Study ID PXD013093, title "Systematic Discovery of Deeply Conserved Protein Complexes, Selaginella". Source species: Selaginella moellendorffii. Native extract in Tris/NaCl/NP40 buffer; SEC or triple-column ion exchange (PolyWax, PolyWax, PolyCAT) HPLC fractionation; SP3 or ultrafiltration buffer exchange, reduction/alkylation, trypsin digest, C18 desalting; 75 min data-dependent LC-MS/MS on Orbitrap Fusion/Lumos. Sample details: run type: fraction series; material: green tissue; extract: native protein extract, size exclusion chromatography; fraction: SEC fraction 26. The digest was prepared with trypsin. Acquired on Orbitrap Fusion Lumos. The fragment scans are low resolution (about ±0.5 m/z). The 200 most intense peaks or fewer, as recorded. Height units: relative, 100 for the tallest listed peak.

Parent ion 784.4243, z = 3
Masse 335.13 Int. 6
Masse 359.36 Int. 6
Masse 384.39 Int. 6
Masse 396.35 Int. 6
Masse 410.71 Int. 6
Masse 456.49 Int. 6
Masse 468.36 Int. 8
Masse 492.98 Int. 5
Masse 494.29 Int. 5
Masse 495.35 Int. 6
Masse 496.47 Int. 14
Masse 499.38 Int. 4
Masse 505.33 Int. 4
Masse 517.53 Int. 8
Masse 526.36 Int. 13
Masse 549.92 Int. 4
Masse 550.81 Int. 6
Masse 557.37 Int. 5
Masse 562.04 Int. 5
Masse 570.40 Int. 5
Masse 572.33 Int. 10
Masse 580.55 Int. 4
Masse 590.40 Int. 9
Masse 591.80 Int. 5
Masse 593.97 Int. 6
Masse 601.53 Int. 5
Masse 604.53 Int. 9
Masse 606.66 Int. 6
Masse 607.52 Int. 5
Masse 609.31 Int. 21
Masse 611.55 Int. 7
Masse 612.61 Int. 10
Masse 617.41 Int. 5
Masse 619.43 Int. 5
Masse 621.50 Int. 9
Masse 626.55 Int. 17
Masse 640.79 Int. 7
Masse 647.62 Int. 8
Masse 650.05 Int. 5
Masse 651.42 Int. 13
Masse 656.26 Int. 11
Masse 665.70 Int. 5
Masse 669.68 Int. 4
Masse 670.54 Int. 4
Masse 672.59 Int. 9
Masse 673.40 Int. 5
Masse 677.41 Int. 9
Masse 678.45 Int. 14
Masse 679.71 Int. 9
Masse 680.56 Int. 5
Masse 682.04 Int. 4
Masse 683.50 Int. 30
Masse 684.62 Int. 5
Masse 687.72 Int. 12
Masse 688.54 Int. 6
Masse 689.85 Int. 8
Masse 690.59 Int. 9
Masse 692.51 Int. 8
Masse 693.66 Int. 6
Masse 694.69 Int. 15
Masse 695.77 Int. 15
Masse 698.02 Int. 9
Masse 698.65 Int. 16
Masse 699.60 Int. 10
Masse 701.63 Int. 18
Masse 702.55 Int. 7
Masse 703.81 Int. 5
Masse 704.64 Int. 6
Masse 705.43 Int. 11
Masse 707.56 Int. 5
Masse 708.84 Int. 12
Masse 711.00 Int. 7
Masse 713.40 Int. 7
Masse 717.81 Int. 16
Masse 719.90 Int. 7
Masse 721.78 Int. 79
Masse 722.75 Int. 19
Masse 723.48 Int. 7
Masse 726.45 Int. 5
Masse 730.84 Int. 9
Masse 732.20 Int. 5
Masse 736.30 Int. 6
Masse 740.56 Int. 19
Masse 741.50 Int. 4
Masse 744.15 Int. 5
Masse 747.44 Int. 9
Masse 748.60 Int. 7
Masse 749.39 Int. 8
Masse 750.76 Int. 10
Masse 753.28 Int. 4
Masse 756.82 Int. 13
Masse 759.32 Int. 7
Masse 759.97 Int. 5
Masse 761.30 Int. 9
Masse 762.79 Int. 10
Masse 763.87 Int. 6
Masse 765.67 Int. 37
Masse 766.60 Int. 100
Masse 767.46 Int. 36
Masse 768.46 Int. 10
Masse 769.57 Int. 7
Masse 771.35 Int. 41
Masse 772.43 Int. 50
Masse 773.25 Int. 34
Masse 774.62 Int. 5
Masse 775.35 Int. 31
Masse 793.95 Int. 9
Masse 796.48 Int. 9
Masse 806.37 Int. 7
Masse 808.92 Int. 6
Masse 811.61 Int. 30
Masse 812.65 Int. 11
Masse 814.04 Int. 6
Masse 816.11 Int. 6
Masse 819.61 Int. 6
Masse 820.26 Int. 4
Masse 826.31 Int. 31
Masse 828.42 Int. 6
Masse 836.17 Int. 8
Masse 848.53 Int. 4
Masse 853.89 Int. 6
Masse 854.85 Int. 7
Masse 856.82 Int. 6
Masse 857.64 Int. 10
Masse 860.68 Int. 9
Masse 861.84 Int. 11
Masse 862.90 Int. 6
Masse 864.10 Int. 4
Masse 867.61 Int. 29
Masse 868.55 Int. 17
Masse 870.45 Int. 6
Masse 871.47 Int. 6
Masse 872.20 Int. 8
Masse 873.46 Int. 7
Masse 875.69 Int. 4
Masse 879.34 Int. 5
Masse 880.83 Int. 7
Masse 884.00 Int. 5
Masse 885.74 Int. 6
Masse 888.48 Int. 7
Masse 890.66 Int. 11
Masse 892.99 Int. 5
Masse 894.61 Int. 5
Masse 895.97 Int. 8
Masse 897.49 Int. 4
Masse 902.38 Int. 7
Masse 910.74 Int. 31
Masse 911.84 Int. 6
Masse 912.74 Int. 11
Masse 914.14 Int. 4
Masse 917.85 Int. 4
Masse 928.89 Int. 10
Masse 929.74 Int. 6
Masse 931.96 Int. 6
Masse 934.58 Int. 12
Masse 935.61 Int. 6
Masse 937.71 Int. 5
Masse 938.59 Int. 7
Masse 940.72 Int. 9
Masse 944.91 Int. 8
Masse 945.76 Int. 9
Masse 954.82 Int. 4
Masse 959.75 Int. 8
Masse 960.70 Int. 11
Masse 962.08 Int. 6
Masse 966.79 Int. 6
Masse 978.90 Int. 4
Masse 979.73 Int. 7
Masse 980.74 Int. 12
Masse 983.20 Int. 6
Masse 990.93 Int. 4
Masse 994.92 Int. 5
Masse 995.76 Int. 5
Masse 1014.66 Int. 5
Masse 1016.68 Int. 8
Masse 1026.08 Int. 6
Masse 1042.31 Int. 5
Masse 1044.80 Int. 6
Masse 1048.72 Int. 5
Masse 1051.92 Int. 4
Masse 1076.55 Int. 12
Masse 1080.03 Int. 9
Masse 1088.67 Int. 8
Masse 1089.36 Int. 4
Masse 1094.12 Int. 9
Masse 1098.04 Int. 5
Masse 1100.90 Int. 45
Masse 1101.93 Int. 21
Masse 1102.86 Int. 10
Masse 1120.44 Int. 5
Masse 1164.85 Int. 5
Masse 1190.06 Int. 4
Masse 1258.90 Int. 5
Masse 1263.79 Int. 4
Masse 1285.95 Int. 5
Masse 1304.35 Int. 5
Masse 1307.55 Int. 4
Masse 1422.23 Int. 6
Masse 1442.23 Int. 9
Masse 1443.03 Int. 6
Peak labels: 496.47 b5; 609.31 b6; 626.55 b12++; 721.78 y13++; 740.56 b7; 741.50 b7 isotope; 771.35 y14++; 775.35 y7; 811.61 b8; 812.65 b8 isotope; 872.20 y16++; 910.74 b9; 911.84 b9 isotope; 928.89 y17++; 945.76 b18++; 1076.55 y20++; 1100.90 y10; 1101.93 y10 isotope
ID: (ac)-ASPVVLMAVPMLPDLELALDSK 0.90
PTMs: acetylation on the N-terminus; Monoisotopic mass: 2350.2528 Da; Cleavages seen: 9 of 21; Measured neutral mass: 2350.251 Da; Order not shown by the fragments: A1-S2, P3-V5, P10-L12, P13-L15, E16-A18, L19-K22